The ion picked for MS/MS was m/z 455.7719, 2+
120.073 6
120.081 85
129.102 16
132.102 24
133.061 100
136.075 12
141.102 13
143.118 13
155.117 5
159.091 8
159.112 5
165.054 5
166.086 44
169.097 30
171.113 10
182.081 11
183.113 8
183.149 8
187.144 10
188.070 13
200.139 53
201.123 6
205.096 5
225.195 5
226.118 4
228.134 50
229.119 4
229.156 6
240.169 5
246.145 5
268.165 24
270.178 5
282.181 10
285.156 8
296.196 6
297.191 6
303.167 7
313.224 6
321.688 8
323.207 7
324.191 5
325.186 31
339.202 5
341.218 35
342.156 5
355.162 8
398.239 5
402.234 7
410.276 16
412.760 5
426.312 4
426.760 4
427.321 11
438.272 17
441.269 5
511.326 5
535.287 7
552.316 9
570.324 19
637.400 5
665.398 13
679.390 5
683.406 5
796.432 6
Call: NLIPAVGLN
Confidence: 0.55
Other contenders: QVLPNLNL 0.45
The evidence is split between these peptides.
Precursor neutral mass: 909.529 Da
Ion assignments under the best match: 133.061: y1, 200.139: a2, 228.134: b2, 229.119: y2-17, 246.145: y2, 268.165: internal PAV, 282.181: internal IPA, 285.156: y3-18, 303.167: y3, 313.224: a3, 323.207: b3-18, 324.191: b3-17, 325.186: internal PAVG, 341.218: b3, 402.234: y4, 410.276: a4, 438.272: b4, 570.324: y6, 637.400: a7, 665.398: b7, 683.406: y7

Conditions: Source species: Homo sapiens. Conditions of this sample: strain: HEK 293T; extract: chymotrypsin digest. The digestion used chymotrypsin. Instrument: Q Exactive (fragmentation by HCD).